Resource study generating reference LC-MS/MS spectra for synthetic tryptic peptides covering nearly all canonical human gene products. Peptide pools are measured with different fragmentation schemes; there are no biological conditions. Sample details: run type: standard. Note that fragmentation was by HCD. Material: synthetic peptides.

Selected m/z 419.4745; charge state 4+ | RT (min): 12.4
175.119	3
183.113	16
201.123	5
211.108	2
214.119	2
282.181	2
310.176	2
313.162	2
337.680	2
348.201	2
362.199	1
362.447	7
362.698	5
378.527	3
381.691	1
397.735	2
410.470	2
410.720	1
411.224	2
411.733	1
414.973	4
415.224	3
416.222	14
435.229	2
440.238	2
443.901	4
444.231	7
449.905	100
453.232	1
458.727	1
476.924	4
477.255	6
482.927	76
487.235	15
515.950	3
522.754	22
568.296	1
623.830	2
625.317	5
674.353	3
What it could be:
- EVVTLRQSHGQQHR: 99%
Modified residues: none | Elemental formula: C69H115N27O22 | Cleavages seen: 10 of 13 | Order not shown by the fragments: R6-S8, Q12-H13
Ion assignments: 175.119 y1 | 201.123 a2 | 211.108 b2-18 | 310.176 b3-18 | 313.162 y5^2 | 337.680 y11^4 | 362.447 y12^4 | 362.698 y12^4 isotope | 378.527 y9^3 | 381.691 y6^2 | 411.224 b4-18 | 414.973 precursor-18^4 | 415.224 precursor-18^4 isotope | 416.222 y10^3 | 440.238 y3 | 449.905 y11^3 | 482.927 y12^3 | 515.950 y13^3 | 568.296 y4 | 623.830 y10^2 | 625.317 y5 | 674.353 y11^2